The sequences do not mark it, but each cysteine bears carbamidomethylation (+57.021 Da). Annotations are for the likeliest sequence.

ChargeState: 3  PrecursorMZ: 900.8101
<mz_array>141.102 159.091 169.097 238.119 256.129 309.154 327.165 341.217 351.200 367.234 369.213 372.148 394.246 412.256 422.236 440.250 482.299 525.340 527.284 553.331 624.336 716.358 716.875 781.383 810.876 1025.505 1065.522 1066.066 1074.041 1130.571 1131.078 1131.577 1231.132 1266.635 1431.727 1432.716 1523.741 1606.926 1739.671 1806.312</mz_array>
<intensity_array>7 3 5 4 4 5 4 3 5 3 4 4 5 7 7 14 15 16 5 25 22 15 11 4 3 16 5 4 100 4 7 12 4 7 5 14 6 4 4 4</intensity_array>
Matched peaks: y5 527.28; y6 624.34; y14 1431.73; y20++ 1025.51; y21++ 1074.04; y22++ 1130.57; b2 169.10; b4 327.17; b5 440.25; b6 553.33; y21-NH3++ 1065.52; b4-H2O 309.15; b5-H2O 422.24; a2 141.10; a5 412.26; a6 525.34; internal-PAS-H2O 238.12; internal-PAS 256.13; internal-PASL 369.21; internal-PASLL 482.30; y22++ M+1 1131.08; y22++ M+2 1131.58
Interpretation: APASLLPPAPEHSPPSSPLTQPPEGPK isolated at M+1, probability 90%
Modifications: none
Formula: C122H191N31O38
Calculated monoisotopic mass: 2698.3966 Da
Explained intensity: 74%
Backbone bonds with an ion: 8 of 26
Observed mass: 2699.408 Da (M+1 peak)
Residues whose order the peaks leave open: A1-P2, A3-S4, P8-S13, P14-Q21, P23-K27

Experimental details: Organism(s): Homo sapiens. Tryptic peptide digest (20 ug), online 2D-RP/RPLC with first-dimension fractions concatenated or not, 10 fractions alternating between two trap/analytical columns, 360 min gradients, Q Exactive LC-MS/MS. Conditions of this sample: fraction: 08. Method used for fragmentation: HCD.